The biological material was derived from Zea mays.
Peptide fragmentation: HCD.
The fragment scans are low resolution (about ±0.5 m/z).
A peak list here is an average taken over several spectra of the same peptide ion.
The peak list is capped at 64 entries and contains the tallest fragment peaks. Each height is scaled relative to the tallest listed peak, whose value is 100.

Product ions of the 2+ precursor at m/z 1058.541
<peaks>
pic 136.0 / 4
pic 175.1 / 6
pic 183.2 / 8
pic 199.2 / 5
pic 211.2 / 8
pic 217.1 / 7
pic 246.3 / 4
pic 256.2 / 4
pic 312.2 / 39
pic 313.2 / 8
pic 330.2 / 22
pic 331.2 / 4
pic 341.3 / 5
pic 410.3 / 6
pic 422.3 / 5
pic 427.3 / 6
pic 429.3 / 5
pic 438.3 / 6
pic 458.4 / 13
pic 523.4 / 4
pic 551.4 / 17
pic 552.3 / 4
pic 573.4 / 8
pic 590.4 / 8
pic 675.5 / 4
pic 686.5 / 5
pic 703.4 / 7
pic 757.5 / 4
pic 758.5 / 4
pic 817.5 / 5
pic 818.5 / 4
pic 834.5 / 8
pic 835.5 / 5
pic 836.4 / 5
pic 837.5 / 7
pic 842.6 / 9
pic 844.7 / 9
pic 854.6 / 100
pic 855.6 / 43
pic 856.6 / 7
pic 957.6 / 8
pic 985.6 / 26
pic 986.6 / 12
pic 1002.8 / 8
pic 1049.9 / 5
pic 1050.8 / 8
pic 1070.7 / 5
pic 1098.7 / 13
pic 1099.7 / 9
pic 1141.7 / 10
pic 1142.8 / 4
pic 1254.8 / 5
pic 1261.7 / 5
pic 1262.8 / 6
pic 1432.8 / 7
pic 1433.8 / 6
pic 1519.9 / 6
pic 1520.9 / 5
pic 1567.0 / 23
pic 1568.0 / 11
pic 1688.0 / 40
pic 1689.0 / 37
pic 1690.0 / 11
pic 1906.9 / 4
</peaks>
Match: DTIVPASGNYLMPPSDLVAR [confident, 99%]
Monoisotopic mass: 2115.0670 Da | Matched intensity: 57% | Stretches of unproven order: D1-T2, P5-A6, G8-N9, P14-S15, L17-V18
Peak labels: {"y1": 175.1, "y2": 246.3, "y4": 458.4, "y5": 573.4, "y7": 757.5, "y8": 854.6, "y9": 985.6, "y10": 1098.7, "y11": 1261.7, "y13": 1432.8, "y14": 1519.9, "y16": 1688.0, "y16++": 844.7, "b2": 217.1, "b3": 330.2, "b4": 429.3, "b12": 1262.8, "b2-H2O": 199.2, "b3-H2O": 312.2, "prec-H2O++": 1049.9, "imm Y": 136.0, "y9 M+1": 986.6, "y10 M+1": 1099.7, "y13 M+1": 1433.8, "y14 M+1": 1520.9, "y16 M+1": 1689.0}